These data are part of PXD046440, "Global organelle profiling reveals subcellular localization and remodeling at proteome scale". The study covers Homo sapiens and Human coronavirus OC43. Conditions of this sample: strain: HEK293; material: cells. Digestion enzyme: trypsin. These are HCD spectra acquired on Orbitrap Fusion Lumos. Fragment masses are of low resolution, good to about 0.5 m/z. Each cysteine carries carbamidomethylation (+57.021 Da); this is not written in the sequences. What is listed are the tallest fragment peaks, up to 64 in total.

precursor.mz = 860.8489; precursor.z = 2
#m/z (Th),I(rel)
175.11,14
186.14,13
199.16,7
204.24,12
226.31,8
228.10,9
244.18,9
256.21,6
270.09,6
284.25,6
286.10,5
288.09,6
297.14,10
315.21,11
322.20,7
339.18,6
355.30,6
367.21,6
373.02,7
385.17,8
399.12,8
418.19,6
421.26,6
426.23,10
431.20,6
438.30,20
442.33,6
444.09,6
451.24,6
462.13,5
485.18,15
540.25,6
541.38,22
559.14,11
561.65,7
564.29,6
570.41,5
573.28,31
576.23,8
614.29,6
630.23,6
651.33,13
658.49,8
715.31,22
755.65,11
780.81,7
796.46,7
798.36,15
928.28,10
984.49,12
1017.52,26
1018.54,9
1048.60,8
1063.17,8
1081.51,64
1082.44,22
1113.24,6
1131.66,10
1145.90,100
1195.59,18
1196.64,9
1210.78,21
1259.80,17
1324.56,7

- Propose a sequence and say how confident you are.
  ASSSENPWM(ox)TEYM(ox)R, 99%

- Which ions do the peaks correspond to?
  175.11 -> y1+, 228.10 -> b3-H2O+, 315.21 -> b4-H2O+, 322.20 -> y2+, 444.09 -> b5-H2O+, 462.13 -> b5+, 485.18 -> y3+, 559.14 -> b6-NH3+, 564.29 -> y8-H2O++, 573.28 -> y8++, 576.23 -> b6+, 614.29 -> y4+, 630.23 -> y9++, 715.31 -> y5+, 1048.60 -> y7+

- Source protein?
  Centriole, cilia and spindle-associated protein (CCSAP, Q6IQ19, Homo sapiens), residues 251 to 264.